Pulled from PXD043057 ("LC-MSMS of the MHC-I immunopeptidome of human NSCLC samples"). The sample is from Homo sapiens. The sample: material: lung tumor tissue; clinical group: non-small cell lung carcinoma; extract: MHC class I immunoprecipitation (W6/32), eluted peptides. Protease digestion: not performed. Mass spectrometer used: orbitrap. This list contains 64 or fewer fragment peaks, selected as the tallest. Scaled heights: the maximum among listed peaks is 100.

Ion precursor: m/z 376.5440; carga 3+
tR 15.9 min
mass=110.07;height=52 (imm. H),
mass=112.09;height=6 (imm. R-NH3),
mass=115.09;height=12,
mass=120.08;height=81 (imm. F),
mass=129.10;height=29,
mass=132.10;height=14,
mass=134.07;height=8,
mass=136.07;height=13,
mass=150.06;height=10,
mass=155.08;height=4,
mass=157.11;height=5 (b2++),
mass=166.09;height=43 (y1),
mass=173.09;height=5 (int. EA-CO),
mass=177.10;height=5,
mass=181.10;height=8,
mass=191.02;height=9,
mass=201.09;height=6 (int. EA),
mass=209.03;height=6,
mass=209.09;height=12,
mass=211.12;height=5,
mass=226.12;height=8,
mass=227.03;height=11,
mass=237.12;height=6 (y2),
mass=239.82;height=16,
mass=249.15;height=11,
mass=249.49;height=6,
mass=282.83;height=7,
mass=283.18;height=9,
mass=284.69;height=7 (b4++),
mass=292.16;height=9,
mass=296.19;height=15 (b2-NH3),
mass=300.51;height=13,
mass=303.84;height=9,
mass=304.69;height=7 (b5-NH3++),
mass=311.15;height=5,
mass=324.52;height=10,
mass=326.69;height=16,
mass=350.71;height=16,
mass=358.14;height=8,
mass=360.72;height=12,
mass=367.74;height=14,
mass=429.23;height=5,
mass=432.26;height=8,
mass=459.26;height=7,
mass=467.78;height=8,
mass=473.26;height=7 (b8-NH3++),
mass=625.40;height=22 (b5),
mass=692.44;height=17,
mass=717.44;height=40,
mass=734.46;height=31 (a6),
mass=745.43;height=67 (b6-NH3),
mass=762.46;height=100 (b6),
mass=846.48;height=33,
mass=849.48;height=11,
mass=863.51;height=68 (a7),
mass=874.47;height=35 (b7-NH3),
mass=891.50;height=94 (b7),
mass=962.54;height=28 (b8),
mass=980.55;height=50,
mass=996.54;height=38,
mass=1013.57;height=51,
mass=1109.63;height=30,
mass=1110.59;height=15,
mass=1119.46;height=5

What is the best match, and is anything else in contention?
{"RRVRGHEAF": 0.99}

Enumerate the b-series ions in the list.
b2, b4, b5, b6, b7 and b8.

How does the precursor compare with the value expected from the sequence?
A theoretical m/z of 376.5442 puts the error at -0.6 ppm.

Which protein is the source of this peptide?
F-box only protein 38 (FBXO38, Q6PIJ6), residues 118 to 126.